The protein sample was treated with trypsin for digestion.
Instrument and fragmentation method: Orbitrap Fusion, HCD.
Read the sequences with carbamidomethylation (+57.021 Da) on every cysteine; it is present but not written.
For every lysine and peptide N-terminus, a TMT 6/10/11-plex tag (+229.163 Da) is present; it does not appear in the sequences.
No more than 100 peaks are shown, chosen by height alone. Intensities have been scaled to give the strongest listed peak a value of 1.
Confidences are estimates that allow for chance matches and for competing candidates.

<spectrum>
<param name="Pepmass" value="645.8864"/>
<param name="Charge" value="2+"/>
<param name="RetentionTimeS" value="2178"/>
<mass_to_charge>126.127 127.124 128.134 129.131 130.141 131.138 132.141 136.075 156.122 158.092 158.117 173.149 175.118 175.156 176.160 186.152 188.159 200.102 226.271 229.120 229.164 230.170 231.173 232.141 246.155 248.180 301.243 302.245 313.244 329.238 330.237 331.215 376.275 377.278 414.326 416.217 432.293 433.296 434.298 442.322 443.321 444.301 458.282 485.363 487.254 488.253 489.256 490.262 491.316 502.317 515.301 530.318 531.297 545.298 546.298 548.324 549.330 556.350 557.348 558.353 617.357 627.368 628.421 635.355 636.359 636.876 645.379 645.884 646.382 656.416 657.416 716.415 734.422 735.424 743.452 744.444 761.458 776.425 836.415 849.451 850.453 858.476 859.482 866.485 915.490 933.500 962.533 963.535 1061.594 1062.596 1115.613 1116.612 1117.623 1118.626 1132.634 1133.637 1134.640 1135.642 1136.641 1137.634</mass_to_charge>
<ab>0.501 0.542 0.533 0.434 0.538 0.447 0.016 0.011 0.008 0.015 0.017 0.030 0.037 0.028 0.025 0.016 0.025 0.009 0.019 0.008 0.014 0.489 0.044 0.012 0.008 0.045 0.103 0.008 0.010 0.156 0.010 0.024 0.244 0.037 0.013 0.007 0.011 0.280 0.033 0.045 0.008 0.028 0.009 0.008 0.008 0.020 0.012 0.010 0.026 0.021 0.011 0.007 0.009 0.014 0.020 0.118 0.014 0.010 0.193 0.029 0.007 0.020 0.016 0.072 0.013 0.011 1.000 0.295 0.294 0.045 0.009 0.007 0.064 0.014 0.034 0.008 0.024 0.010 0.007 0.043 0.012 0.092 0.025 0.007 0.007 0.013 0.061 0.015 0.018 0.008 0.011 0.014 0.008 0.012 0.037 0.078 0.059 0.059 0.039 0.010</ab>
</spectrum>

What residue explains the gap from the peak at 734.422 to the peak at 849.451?
Spacing 115.029 -> aspartate (D), residue mass 115.027.

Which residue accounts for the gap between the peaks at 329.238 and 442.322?
The spacing comes out at 113.084. That corresponds to leucine or isoleucine (L/I), residue mass 113.084.

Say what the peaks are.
{"376.275": "y1", "433.296": "y2", "548.324": "y3", "635.355": "y4", "734.422": "y5", "849.451": "y6", "962.533": "y7", "329.238": "b1", "442.322": "b2", "557.348": "b3", "656.416": "b4", "743.452": "b5", "858.476": "b6", "915.490": "b7", "531.297": "y3-NH3", "716.415": "y5-H2O", "301.243": "a1", "414.326": "a2", "628.421": "a4", "636.876": "prec-H2O++", "645.884": "prec++", "229.120": "internal ID", "230.170": "tag ion", "126.127": "reporter", "127.124": "reporter", "128.134": "reporter", "129.131": "reporter", "130.141": "reporter", "131.138": "reporter", "132.141": "reporter isotope", "231.173": "tag ion isotope", "302.245": "a1 isotope", "377.278": "y1 isotope", "434.298": "y2 isotope", "549.330": "y3 isotope", "558.353": "b3 isotope", "636.359": "y4 isotope", "646.382": "prec++ isotope", "657.416": "b4 isotope", "735.424": "y5 isotope", "850.453": "y6 isotope", "859.482": "b6 isotope", "963.535": "y7 isotope"}

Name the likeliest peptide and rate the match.
1. VIDVSN[+0.9840]GK | 0.99

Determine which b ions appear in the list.
b1, b2, b3, b4, b5, b6 and b7.